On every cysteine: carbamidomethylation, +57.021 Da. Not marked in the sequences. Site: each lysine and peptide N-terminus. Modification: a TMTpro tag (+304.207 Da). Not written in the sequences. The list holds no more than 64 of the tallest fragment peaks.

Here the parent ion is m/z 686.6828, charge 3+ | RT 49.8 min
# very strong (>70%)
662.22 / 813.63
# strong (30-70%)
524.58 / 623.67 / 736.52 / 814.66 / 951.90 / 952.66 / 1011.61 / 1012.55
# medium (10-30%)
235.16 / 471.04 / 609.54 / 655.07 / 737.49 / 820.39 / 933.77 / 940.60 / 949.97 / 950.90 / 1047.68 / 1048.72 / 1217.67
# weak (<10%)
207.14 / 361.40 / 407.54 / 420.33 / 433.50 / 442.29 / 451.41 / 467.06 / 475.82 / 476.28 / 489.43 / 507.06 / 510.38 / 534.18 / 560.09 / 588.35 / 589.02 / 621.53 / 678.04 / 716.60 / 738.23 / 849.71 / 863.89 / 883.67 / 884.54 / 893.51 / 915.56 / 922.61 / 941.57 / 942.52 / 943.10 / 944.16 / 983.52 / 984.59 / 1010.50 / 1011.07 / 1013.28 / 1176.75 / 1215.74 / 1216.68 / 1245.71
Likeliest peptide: DNSDFGAPHPQVQSVR (prob. 0.99)
Modified residues: only the fixed ones; Theoretical neutral mass: 2057.0251 Da; Precursor error: +0.7 ppm; Intensity explained: 70%; Bond coverage: 12 of 15; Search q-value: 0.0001; Protein match: Beta-crystallin B2 (Crybb2, P62696); Position in protein: 173-188; Observed mass: 2057.027 Da
Matched peaks:
361.40 y3
407.54 y7(2+)
420.33 b1
471.04 b6(2+)
475.82 y8(2+)
489.43 y4
524.58 y9(2+)
560.09 y10(2+)
621.53 b3
623.67 b9(2+)
662.22 y12(2+)
716.60 y6
736.52 b4
737.49 b4 M+1
813.63 y7
814.66 y7 M+1
820.39 y15(2+)
849.71 b13(2+)
883.67 b5
922.61 b6-H2O
933.77 b15-H2O(2+)
940.60 b6
941.57 b6 M+1
942.52 b15(2+)
1011.61 b7
1012.55 b7 M+1
1047.68 y9
1245.71 b9

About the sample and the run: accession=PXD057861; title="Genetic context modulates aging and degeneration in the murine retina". Sample organism: Mus musculus. Digestion of the proteins employed trypsin. The instrument in this experiment was Orbitrap Eclipse; ions were fragmented by CID. Expect fragment mass errors of up to 0.5 m/z.